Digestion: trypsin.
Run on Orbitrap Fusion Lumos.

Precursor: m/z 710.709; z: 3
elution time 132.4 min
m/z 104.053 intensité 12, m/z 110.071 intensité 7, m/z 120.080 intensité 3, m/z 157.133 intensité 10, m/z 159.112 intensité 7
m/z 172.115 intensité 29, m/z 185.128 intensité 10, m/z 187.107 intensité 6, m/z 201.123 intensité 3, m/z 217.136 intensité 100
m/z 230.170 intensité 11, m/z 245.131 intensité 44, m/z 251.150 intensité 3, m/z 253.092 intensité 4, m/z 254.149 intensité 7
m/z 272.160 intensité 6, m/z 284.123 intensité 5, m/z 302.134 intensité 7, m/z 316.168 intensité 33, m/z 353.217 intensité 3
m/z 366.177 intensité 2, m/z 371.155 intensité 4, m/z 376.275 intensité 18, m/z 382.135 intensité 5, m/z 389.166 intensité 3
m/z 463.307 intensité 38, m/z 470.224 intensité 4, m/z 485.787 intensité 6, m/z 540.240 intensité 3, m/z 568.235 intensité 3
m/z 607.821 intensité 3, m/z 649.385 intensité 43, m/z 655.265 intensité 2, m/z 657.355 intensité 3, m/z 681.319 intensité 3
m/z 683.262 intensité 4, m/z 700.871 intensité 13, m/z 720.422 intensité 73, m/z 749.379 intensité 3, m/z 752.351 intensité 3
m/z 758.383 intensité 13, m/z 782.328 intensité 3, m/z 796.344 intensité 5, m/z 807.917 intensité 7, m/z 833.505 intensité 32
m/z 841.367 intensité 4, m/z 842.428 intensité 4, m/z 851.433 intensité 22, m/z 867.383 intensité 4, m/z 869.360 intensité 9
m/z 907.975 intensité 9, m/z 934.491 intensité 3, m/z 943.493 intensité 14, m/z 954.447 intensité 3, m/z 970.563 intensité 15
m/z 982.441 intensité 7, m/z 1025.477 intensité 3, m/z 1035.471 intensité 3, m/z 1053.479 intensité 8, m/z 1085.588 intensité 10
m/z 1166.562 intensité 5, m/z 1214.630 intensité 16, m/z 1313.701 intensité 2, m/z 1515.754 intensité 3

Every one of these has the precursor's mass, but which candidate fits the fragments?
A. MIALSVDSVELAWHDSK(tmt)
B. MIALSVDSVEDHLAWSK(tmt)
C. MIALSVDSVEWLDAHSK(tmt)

Option B.

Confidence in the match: 0.99
Peak assignments:
- 104.053: imm M
- 110.071: imm H
- 157.133: internal IA-CO
- 159.112: internal SV-CO
- 185.128: internal IA
- 187.107: internal SV
- 201.123: internal LS
- 217.136: a2+
- 230.170: tag ion
- 245.131: b2+
- 251.150: internal HL
- 253.092: internal DH
- 254.149: internal ALS-H2O
- 272.160: internal ALS
- 284.123: internal SVD-H2O
- 302.134: internal SVD
- 316.168: b3+
- 366.177: internal DHL
- 376.275: y1+
- 382.135: internal EDH
- 389.166: internal SVDS
- 463.307: y2+
- 485.787: y6++
- 607.821: y8++
- 649.385: y3+
- 657.355: y9++
- 700.871: y10++
- 720.422: y4+
- 749.379: y11-H2O++
- 758.383: y11++
- 807.917: y12++
- 833.505: y5+
- 842.428: y13-H2O++
- 851.433: y13++
- 907.975: y14++
- 934.491: y15-H2O++
- 943.493: y15++
- 970.563: y6+
- 1085.588: y7+
- 1214.630: y8+
- 1313.701: y9+
- 1515.754: y11+